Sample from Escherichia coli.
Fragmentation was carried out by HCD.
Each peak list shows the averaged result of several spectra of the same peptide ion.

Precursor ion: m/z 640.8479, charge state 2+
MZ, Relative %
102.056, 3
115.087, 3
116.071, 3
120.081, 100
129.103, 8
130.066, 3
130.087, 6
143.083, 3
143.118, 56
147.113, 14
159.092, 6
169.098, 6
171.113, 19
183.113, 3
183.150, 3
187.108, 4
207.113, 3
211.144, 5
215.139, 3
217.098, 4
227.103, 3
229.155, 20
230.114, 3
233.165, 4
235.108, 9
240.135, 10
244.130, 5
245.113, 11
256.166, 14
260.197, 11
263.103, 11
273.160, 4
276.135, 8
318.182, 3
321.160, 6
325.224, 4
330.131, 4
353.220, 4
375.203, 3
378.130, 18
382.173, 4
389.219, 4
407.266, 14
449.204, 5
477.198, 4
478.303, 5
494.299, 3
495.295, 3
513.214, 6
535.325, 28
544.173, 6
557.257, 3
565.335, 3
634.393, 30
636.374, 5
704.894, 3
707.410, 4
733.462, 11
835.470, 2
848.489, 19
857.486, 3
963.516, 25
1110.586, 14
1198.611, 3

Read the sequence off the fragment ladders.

The neutral mass is 1279.681 Da for the 2+ precursor at m/z 640.8479.

Beginning at water plus a proton (19.018), read the y ions from the C-terminus:
y1 147.113: +128.095 = K
y2 260.197: +113.084 = L/I
y3 407.266: +147.069 = F
y4 478.303: +71.037 = A
y5 535.325: +57.022 = G
y6 634.393: +99.068 = V
y7 733.462: +99.069 = V
y8 848.489: +115.027 = D
y9 963.516: +115.027 = D
y10 1110.586: +147.070 = F
Remainder from the last y ion to MH+: 170.10 = a mass that would fit A + V, or G + L/I

b series (read from the N-terminus; start 1.007, a proton):
b2 171.113: +170.106 = a mass that would fit A + V, or G + L/I
b3 318.182: +147.069 = F

Together the steps give <170.106>FDDVVGAFLK, with each open stretch written as its mass. Any L could be I.

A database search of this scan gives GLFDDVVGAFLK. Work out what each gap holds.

170.106 Da is GL, whose residues add up to 170.106.
Total: 1279.681 Da calculated, 1279.681 Da from the precursor.

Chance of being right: 0.99
Interpreted peaks: 120.081 (Imm-F), 129.103 (y1-H2O), 130.087 (y1-NH3), 143.118 (a2), 147.113 (y1), 171.113 (b2), 235.108 (FD-CO internal), 256.166 (VVG internal), 260.197 (y2), 263.103 (FD internal), 276.135 (GAF internal), 318.182 (b3), 330.131 (DDV internal), 375.203 (VGAF internal), 378.130 (FDD internal), 389.219 (GAFL internal), 407.266 (y3), 477.198 (FDDV internal), 478.303 (y4), 535.325 (y5), 634.393 (y6), 733.462 (y7), 848.489 (y8), 963.516 (y9), 1110.586 (y10)